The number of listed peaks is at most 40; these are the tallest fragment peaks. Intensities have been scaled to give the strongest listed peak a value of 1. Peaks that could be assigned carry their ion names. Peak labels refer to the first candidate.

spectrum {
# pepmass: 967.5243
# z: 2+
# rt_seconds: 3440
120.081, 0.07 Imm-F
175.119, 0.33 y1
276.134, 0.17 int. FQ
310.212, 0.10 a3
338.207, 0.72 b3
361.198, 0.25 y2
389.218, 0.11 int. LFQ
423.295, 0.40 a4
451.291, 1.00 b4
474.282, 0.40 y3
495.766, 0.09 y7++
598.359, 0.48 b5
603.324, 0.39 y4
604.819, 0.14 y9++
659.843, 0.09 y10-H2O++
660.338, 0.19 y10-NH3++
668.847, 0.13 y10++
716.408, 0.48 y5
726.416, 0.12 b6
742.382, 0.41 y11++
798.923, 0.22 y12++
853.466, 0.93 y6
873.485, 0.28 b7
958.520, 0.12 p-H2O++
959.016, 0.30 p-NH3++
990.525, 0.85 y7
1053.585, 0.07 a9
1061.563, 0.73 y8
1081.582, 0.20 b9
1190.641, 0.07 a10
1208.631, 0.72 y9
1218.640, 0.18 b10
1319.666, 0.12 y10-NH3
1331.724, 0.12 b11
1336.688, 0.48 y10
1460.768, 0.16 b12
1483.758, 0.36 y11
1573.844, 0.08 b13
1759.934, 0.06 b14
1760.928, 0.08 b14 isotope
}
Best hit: [-17.0265]-QLLLFQFAHHLELWR - 99%
Modifications: cyclisation to pyroglutamate on the N-terminus
Chemical formula: C95H136N24O20
Monoisotopic mass: 1933.0363 Da
Precursor error: -1.2 ppm
Bond coverage: 12 of 14
Protein match: U3 small nucleolar RNA-associated protein 4 homolog (UTP4, Q969X6)
Residues: 345-359
Taxon: Homo sapiens

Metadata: The sample was obtained from Homo sapiens. Digestion protease: trypsin. The spectra were recorded with HCD fragmentation.